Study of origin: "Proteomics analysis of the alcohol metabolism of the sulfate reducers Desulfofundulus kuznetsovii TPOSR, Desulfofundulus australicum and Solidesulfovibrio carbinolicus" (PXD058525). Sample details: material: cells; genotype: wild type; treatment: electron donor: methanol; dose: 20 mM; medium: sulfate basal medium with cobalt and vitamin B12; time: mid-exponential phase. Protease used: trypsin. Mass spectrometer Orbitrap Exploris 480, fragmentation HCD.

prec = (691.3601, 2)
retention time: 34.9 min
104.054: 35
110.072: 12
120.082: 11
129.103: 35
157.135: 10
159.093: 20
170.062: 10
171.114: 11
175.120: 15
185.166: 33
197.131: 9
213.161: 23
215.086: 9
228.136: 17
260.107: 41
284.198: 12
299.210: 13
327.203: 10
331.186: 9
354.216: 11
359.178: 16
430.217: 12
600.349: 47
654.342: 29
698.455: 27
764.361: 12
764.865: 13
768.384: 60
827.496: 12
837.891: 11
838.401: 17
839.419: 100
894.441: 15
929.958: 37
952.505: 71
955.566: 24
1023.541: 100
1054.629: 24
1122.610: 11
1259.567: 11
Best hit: AGMVALANGGFFAR
Certainty: 99%
Alternatives: none
Elemental formula: C62H96N18O16S; Theoretical neutral mass: 1380.6972 Da; Matched intensity: 52%; Source protein: Flavodoxin family protein (C3Y92_15260, A0A4V0YR44); Position in protein: 103-116; Observed mass: 1380.706 Da; Order not shown by the fragments: A1-M3, G9-A13
What each peak is: y10 1023.541, y8 839.419, y9 952.505, y7 768.384, b3 260.107, imm(M) 104.054, y6 654.342, b4 359.178, y1 175.120, int VAL 284.198, b5 430.217, imm(F) 120.082, y11 1122.610
Likely co-fragmented peptide: GLGVVQEPLSIIR (2+), giving b2 171.114, b3 228.136, b4 327.203, y6 698.455, y8 955.566, y9 1054.629